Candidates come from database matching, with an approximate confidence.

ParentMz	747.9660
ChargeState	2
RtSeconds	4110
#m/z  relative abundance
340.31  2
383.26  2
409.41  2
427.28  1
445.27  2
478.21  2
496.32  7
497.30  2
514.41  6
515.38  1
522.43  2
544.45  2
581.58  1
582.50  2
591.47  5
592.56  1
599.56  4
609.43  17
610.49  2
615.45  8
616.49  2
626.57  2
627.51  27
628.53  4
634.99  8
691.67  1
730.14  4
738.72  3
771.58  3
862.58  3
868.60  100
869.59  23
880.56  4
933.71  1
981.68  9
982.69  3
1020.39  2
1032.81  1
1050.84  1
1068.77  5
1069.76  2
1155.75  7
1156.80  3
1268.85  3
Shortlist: {"ILLSSLPGVAVNAIK": "99%"}
Formula: C69H123N17O19
Precursor error: -0.4 ppm
Share of listed intensity explained: 88%
Backbone bonds with an ion: 9 of 14
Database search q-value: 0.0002
Protein's organism: Clostridioides difficile
Precursor neutral mass: 1493.917 Da
Residues whose order the peaks leave open: G8-V9, N12-K15
Assignments:
868.60,y9
627.51,b6
869.59,y9 iso1
609.43,b6-H2O
981.68,y10
615.45,y6
634.99,y13++
496.32,b5-H2O
1155.75,y12
514.41,b5
1068.77,y11
599.56,a6
880.56,b9
628.53,b6 iso1
862.58,b9-H2O
1156.80,y12 iso1
1268.85,y13
982.69,y10 iso1
771.58,y8
445.27,y4
544.45,y5
409.41,b4-H2O
340.31,b3
616.49,y6 iso1
1069.76,y11 iso1
497.30,b5-H2O iso1
515.38,b5 iso1

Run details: organism=Clostridioides difficile 630. Recorded for this sample: strain: 630Δerm; material: cells; extract: cytosolic protein fraction; medium: brain heart infusion (BHI) complex medium; time: late exponential phase; internal standard: 15N-labelled cells grown on 15N-CDCM. Enzyme used for proteolysis: trypsin. Fragmentation was carried out by CID, with LTQ Orbitrap Velos as the instrument. MS2 resolution: low (0.5 m/z tolerance).